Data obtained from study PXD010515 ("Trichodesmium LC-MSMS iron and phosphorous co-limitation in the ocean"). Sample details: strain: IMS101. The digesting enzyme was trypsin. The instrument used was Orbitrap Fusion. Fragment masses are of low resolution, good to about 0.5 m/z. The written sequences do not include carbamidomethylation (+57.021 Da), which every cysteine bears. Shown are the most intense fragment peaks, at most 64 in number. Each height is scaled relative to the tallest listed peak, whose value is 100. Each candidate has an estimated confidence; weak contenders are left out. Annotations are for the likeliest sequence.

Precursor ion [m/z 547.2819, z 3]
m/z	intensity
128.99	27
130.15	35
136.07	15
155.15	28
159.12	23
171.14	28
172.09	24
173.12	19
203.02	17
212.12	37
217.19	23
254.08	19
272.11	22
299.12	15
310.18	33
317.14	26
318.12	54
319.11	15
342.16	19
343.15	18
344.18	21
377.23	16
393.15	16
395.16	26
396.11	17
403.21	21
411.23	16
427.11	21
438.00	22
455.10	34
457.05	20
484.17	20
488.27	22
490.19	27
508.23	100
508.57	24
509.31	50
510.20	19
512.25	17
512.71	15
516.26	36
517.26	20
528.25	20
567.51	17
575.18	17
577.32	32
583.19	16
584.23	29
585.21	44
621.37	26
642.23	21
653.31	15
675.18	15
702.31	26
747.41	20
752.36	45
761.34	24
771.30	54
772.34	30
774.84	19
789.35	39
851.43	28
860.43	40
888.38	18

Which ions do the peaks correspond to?
- y2 +YK, 310.18
- y3 +T, 411.23
- y4 +P, 508.23
- y5 +I, 621.37
- y6 +M, 752.36
- y7 +V, 851.43
- b2 +DR, 272.11
- b4 +PF, 516.26
- b5 +W, 702.31
- b6 +S, 789.35
- b6^2+, 395.16
- b7 +V, 888.38
- b12^2+, 747.41
- y3-18, 393.15
- b2-18, 254.08
- b6-18, 771.30
- a4, 488.27
- imm(Y), 136.07
- imm(W), 159.12
- b6-18 isotope, 772.34

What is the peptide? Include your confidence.
DRPFWSVMIPTYK (99%)